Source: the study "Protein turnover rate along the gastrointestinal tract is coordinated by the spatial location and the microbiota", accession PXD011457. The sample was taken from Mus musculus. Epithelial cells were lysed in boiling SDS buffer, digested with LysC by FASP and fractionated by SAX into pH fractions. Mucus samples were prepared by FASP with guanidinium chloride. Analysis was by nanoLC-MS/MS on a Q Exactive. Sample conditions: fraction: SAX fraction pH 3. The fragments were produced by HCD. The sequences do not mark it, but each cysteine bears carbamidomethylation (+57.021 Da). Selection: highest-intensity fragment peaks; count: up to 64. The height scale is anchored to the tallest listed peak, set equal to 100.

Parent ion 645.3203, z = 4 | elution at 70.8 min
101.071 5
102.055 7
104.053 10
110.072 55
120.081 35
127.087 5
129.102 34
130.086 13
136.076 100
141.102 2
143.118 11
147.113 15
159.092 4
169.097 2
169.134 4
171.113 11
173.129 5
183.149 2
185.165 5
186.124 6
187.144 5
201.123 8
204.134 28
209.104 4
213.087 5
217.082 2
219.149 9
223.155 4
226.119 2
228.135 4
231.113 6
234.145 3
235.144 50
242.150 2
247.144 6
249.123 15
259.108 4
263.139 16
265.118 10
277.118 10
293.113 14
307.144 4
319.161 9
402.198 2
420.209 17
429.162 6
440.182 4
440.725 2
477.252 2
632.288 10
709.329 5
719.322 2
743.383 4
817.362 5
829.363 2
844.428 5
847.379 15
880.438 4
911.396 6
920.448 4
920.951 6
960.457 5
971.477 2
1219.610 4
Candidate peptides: {"VYEFVTPGARDFVHLGASPDTN[Deamidated]GK": "90%"}
Mods: deamidation on N22; Formula: C116H172N30O37; Error: +0.8 ppm; Intensity explained: 84%; Bond coverage: 10 of 23; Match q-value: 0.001; Protein match: Interferon regulatory factor 3 (Irf3, P70671); Residues: 106-129; Protein's organism: Mus musculus; Observed mass: 2577.252 Da; Order taken from the database: V1-Y2, E3-T6, P7-H14, G16-A17, P19-D20
Matched peaks:
101.071 5 n/a
102.055 7 Imm-E
104.053 10 n/a
110.072 55 Imm-H
120.081 35 Imm-F
127.087 5 n/a
129.102 34 y1-H2O
130.086 13 y1-NH3
136.076 100 Imm-Y
141.102 2 n/a
143.118 11 int(LG-CO)
147.113 15 y1
159.092 4 n/a
169.097 2 n/a
169.134 4 n/a
171.113 11 int(LG)
173.129 5 int(VT-CO)
183.149 2 n/a
185.165 5 n/a
186.124 6 y2-H2O
187.144 5 n/a
201.123 8 int(VT)
204.134 28 y2
209.104 4 n/a
213.087 5 int(PD)
217.082 2 int(DT)
219.149 9 int(FV-CO)
223.155 4 n/a
226.119 2 int(PGA)
228.135 4 n/a
231.113 6 n/a
234.145 3 n/a
235.144 50 a2
242.150 2 int(LGA)
247.144 6 int(FV)
249.123 15 int(EF-CO)
259.108 4 int(EF-H2O)
263.139 16 b2
265.118 10 int(YE-CO)
277.118 10 int(EF)
293.113 14 int(YE)
307.144 4 n/a
319.161 9 y3
402.198 2 y4-H2O
420.209 17 y4
429.162 6 int(PDTN[Deamidated])
440.182 4 int(YEF)
440.725 2 n/a
477.252 2 n/a
632.288 10 y6
709.329 5 n/a
719.322 2 y7
743.383 4 n/a
817.362 5 n/a
829.363 2 y9-H2O
844.428 5 n/a
847.379 15 y9
880.438 4 n/a
911.396 6 n/a
920.448 4 y18 2+
920.951 6 y18 2+ M+1
960.457 5 y10
971.477 2 n/a
1219.610 4 n/a